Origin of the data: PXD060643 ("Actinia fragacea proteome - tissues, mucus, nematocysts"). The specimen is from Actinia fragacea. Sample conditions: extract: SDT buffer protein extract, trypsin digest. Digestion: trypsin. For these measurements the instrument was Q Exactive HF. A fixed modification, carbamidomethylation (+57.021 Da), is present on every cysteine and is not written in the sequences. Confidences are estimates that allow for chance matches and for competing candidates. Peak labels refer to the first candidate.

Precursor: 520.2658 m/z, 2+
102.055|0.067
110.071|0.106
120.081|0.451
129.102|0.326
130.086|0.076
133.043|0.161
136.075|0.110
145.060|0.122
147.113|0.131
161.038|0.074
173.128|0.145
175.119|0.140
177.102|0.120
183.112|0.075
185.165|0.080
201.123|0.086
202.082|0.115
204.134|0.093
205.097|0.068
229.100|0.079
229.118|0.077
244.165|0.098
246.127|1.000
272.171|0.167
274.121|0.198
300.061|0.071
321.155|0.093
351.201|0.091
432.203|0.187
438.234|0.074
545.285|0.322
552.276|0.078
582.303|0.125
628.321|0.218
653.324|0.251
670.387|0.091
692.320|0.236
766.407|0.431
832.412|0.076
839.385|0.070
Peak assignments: 120.081 -> F immonium, 129.102 -> y1-H2O, 130.086 -> y1-NH3, 133.043 -> a1, 147.113 -> y1, 177.102 -> FG-CO internal, 202.082 -> NS internal, 204.134 -> y2, 205.097 -> FG internal, 246.127 -> a2, 274.121 -> b2, 351.201 -> y3, 438.234 -> y4, 552.276 -> y5, 653.324 -> y6, 766.407 -> y7
Possible identities: {"CIITNSFGK": "99%"}
Formula: C45H74N12O14S | Theoretical neutral mass: 1038.5168 Da | Precursor error: +0.2 ppm | Protein: Titin-like isoform X3 (LOC116288075, A0A6P8HDK5) | Residues: 3815-3823 | Measured neutral mass: 1038.517 Da | Order taken from the database: C1-I2